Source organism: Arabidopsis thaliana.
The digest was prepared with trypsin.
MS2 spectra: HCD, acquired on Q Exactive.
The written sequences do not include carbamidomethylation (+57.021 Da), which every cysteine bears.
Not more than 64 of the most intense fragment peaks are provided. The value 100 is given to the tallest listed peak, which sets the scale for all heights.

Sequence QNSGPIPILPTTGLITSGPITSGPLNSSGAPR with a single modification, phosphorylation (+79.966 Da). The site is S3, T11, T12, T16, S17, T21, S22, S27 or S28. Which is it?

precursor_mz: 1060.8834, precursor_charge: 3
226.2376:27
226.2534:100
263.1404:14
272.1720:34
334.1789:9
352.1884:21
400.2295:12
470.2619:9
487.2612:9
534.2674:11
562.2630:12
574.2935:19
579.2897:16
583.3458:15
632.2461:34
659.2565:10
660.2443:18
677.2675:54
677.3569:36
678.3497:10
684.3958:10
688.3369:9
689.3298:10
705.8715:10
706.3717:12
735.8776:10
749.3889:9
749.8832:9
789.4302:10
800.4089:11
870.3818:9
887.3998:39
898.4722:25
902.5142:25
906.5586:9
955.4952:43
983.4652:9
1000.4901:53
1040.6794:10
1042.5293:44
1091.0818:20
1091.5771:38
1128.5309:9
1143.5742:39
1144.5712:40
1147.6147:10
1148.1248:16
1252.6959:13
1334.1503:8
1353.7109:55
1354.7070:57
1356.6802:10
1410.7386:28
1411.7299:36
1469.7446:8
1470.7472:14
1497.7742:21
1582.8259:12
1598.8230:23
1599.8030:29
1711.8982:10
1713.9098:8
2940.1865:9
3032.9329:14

b6 at 677.2675, b8 at 887.3998 and b9 at 1000.4901 will fit S3 but will not fit T11. b6 at 677.2675, b8 at 887.3998 and b9 at 1000.4901 will fit S3 but will not fit T12. A modification at S3 accounts for b6 at 677.2675, b8 at 887.3998 and b9 at 1000.4901, whereas one at T16 does not. Modified at S3: QNS[Phospho]GPIPILPTTGLITSGPITSGPLNSSGAPR.

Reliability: confident, 99%
Assignments: y2 (272.1720) | y4 (400.2295) | internal PTTGL (470.2619) | y5 (487.2612) | y6 (574.2935) | b6-H3PO4 (579.2897) | internal PTTGLI (583.3458) | b6-H2O (659.2565) | b6-NH3 (660.2443) | b6 (677.2675) | y14++ (677.3569) | y7 (688.3369) | y15++ (705.8715) | y15++ 13C (706.3717) | y16++ (749.3889) | b8-H3PO4 (789.4302) | b8-NH3 (870.3818) | b8 (887.3998) | y9 (898.4722) | b9-H3PO4 (902.5142) | y10 (955.4952) | b9-NH3 (983.4652) | b9 (1000.4901) | y11 (1042.5293) | y23++ (1091.0818) | y23++ 13C (1091.5771) | y12 (1143.5742) | y12 13C (1144.5712) | y24++ (1147.6147) | y24++ 13C (1148.1248) | y26++ (1252.6959) | y14 (1353.7109) | y14 13C (1354.7070) | y15 (1410.7386) | y15 13C (1411.7299) | b14 (1469.7446) | b14 13C (1470.7472) | y16 (1497.7742) | b15 (1582.8259) | y17 (1598.8230) | y18 (1711.8982)